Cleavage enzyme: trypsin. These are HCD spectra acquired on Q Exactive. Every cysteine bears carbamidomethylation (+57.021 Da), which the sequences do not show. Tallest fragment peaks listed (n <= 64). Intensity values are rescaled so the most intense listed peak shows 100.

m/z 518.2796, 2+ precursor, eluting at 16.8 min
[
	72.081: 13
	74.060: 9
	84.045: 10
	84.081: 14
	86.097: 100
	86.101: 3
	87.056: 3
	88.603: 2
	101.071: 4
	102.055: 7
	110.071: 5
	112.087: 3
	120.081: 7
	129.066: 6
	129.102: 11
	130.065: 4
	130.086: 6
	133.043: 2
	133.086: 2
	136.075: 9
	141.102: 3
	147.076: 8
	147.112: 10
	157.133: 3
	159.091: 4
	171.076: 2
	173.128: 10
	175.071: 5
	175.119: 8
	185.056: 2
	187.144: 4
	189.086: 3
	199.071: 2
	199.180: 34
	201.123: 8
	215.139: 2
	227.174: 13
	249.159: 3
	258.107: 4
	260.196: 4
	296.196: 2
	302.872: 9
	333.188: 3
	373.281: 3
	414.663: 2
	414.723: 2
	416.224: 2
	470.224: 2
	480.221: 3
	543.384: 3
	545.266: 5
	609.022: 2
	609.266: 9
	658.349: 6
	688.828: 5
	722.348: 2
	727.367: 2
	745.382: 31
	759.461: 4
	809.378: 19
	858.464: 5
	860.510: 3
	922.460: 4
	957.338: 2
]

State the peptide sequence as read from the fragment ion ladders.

Precursor m/z 518.2796 at 2+ works out to 1034.545 Da neutral mass.

y fragments, read from the C-terminus, starting with one water and one proton (19.018):
y1 175.119: +156.101 = R
y3 333.188: +158.069 = possibly A + S, or G + T (order not shown)
y4 480.221: +147.033 = M(+15.99)
y5 609.266: +129.045 = E
y6 722.348: +113.082 = L/I
y7 809.378: +87.030 = S
y8 922.460: +113.082 = L/I
Step from the last y ion to MH+: 113.09 = L/I

Together the steps give LLSLEM(+15.99)<158.069>R, with each open stretch written as its mass. Leu and Ile weigh the same, so both are written L.

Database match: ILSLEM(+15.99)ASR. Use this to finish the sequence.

AS weighs 158.069, for the gap of 158.069.
Total: 1034.543 Da calculated, 1034.545 Da from the precursor.

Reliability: almost certain, 99%
Ion assignments:
mz,ion
84.045,imm E-H2O
86.097,imm L/I
102.055,imm E
112.087,imm R-NH3
173.128,internal LS-CO
175.119,y_1
199.180,a_2
201.123,internal LS
227.174,b_2
296.196,b_3-H2O
333.188,y_3
416.224,y_4-CH4SO
480.221,y_4
545.266,y_5-CH4SO
609.266,y_5
658.349,y_6-CH4SO
722.348,y_6
745.382,y_7-CH4SO
809.378,y_7
858.464,y_8-CH4SO
922.460,y_8
Looks chimeric with: SSTSEGLLLK [z=2] - y_1 147.112, b_2 175.071, y_2 260.196, y_3 373.281, y_5 543.384, y_7 759.461, y_8 860.510